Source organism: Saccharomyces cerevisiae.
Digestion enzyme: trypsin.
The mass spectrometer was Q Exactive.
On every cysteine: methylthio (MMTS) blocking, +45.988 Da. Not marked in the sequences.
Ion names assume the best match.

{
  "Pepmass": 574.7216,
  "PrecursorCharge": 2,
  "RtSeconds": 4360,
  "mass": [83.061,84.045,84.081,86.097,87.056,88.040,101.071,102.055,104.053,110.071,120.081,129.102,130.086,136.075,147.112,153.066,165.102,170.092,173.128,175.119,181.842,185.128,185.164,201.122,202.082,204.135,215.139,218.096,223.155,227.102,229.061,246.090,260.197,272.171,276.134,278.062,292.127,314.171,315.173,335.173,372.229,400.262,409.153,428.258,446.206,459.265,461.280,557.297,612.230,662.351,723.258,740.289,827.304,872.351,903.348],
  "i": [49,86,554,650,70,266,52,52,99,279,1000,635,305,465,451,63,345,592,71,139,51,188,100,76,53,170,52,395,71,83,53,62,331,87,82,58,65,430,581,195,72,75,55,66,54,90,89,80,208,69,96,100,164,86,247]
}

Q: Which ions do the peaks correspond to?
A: 147.112 (y1), 204.135 (y2), 335.173 (y3), 612.230 (y5), 740.289 (y6), 903.348 (y7), 246.090 (b2), 409.153 (b3), 129.102 (y1-H2O), 130.086 (y1-NH3), 446.206 (y4-NH3), 723.258 (y6-NH3), 229.061 (b2-NH3), 87.056 (a1), 218.096 (a2), 84.045 (Q-NH3 immonium), 84.081 (K-NH3 immonium), 101.071 (Q immonium), 104.053 (M immonium), 136.075 (Y immonium)

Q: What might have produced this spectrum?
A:
- NMYQCQMGK (prob. 99%)

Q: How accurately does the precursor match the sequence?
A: Theoretical m/z 574.7214; mass error +0.3 ppm.

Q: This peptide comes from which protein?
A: DNA-directed RNA polymerase I subunit RPA135 (RPA135, P22138), residues 715 to 723.

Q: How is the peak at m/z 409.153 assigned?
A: At m/z 409.153 the ion is b3, which denotes the first 3 residues (NMY), charge 1+.

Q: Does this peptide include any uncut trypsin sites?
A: None present.